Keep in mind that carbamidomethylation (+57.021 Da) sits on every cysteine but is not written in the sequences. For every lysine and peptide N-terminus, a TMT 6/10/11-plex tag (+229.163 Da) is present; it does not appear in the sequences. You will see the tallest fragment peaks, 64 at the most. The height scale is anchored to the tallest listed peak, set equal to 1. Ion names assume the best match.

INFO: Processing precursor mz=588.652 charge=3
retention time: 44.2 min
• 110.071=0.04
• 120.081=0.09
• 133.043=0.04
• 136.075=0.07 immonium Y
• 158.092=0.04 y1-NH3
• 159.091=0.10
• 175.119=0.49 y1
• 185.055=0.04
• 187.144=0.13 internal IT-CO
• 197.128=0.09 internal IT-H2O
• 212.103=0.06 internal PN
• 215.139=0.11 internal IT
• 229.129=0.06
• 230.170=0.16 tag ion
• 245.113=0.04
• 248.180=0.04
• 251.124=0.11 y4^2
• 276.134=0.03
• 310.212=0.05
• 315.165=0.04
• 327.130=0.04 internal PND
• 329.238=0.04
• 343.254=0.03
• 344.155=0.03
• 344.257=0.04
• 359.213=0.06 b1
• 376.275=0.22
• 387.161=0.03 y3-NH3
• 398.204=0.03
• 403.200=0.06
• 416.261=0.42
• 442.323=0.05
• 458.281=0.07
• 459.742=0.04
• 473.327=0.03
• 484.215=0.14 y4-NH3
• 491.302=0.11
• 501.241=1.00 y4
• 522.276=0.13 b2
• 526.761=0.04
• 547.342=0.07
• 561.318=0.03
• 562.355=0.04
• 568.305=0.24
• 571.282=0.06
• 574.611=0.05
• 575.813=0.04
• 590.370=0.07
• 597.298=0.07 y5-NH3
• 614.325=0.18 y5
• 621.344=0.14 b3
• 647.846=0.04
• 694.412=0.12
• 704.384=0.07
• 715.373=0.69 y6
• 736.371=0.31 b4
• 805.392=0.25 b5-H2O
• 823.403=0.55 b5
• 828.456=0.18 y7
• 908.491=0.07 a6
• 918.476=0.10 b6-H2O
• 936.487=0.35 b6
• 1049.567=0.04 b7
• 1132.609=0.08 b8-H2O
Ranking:
#1 EYVDSLITIPNDR - 0.99
Formula: C75[13C]4H127N18[15N]O26
Theoretical neutral mass: 1762.9304 Da
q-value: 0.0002
Taxon: Oceanidesulfovibrio marinus
Order not shown by the fragments: P10-D12

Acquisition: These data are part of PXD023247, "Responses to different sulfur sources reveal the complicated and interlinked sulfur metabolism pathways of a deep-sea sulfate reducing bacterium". The sample was prepared from Oceanidesulfovibrio marinus. Sample details: run type: fraction series; strain: CS1; material: cells. The proteins had been digested by trypsin. The spectra come from Q Exactive Plus, and fragmentation was by HCD.